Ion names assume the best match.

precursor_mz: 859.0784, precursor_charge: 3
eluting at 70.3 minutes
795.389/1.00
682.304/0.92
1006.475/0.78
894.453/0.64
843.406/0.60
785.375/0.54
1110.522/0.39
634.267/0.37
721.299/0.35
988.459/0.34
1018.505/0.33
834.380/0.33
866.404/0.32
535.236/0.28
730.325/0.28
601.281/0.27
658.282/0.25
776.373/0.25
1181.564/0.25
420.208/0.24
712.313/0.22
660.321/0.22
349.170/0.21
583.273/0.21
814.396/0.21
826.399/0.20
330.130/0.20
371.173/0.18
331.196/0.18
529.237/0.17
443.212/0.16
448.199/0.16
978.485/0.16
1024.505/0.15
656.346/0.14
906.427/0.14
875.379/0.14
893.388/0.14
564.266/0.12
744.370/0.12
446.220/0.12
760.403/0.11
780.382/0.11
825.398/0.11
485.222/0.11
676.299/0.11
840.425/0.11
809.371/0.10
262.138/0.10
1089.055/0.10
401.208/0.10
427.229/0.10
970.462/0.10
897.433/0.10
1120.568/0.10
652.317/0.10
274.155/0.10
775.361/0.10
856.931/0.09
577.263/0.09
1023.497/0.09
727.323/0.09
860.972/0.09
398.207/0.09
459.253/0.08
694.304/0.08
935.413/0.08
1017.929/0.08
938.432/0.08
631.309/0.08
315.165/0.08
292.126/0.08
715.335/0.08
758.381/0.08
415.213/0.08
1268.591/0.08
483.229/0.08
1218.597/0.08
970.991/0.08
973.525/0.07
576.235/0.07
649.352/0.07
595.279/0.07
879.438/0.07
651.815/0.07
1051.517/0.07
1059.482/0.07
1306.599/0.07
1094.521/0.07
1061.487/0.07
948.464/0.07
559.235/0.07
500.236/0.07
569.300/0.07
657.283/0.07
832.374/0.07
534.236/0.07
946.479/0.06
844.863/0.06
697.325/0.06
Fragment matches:
y2: 262.14
y3: 349.17
y4: 420.21
y5: 535.24
y6: 682.30
y7: 795.39
y8: 894.45
y9: 1023.50
y10: 1110.52
y11: 1181.56
y12: 1268.59
y15²⁺: 785.38
b3: 330.13
b4: 443.21
b5: 500.24
b6: 601.28
b7: 730.33
b8: 843.41
b9: 1006.48
y15-H2O²⁺: 776.37
b6-H2O: 583.27
b7-H2O: 712.31
b8-H2O: 825.40
b9-H2O: 988.46
Interpretation: AEELGTEIYPGFSASEVLFDASDK
Certainty: 0.99
Modifications: none
Precursor mass error: +4.7 ppm
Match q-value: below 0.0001

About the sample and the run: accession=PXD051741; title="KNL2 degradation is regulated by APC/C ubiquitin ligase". The analysed material came from Arabidopsis thaliana. The sample: extract: IgG bead affinity purification, in-gel tryptic digest. Protein digestion was performed with trypsin. MS used: maXis.